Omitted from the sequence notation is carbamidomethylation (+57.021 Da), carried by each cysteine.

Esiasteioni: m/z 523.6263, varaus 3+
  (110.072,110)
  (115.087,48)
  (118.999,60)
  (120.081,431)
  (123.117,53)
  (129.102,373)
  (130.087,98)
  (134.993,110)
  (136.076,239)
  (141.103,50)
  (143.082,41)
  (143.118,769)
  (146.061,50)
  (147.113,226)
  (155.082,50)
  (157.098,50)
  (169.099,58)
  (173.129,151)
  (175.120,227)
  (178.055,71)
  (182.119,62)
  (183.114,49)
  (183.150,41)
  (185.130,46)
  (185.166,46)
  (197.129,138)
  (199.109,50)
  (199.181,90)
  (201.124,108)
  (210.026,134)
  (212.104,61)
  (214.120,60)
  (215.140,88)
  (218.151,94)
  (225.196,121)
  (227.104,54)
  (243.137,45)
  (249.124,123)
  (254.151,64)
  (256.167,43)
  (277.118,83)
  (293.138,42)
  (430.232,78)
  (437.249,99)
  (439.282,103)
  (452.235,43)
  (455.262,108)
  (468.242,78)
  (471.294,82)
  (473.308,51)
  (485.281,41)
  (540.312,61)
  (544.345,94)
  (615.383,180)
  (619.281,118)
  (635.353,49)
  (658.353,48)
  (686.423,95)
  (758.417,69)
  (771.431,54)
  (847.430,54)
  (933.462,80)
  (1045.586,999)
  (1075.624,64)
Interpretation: QLVNPETTAAAALAAK
Estimated confidence: fairly confident
Lower-ranked matches: n/a
PTMs: none
From protein: Pre-rRNA-processing protein FHL1 (FHL1, P39521)
Fragment annotation:
y1-H2O: 129.102
y1-NH3: 130.087
y1: 147.113
y2-NH3: 201.124
y2: 218.151
b4-H2O: 437.249
b4: 455.262
y5: 473.308
y6: 544.345
y7: 615.383
y8: 686.423

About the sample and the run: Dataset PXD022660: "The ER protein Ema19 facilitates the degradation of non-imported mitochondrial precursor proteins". Organisms in this study: Chlamydomonas reinhardtii and Saccharomyces cerevisiae. The protease here was trypsin. Mass spectrometer used: Q Exactive HF. Note that fragments of known charge are reported as if singly charged.